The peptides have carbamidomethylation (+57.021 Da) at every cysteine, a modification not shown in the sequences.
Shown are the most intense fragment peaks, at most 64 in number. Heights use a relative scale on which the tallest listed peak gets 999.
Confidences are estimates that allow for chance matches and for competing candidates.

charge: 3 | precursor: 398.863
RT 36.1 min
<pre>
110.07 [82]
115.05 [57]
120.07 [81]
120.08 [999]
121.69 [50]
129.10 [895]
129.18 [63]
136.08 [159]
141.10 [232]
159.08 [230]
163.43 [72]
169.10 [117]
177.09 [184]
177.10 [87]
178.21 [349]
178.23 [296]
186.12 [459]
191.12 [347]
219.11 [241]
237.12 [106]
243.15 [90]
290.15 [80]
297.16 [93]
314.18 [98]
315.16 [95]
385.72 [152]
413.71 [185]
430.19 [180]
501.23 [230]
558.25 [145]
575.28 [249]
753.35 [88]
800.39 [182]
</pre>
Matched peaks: 177.09: y2; 186.12: b2; 315.16: b3; 430.19: b4; 501.23: b5; 558.25: b6; 800.39: b7; 159.08: y2-H2O; 169.10: b2-NH3; 297.16: b3-H2O; 191.12: int(AF-CO); 219.11: int(AF); 290.15: int(AFA); 314.18: int(K[+114.0429]A); 120.08: immonium F
Best hit: GKEDAGK[+114.0429]AFAS - 99%
Modified residues: a diglycine remnant of ubiquitin on K7
Explained intensity: 53%
Cleavages seen: 7 of 10
Protein's organism: Homo sapiens

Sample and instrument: Sampled organism(s): Homo sapiens. The sample: strain: HEK293T; material: cells; extract: K-ε-GG ubiquitin remnant peptide enrichment. Digestion enzyme: trypsin. Acquisition: HCD on Orbitrap Fusion Lumos.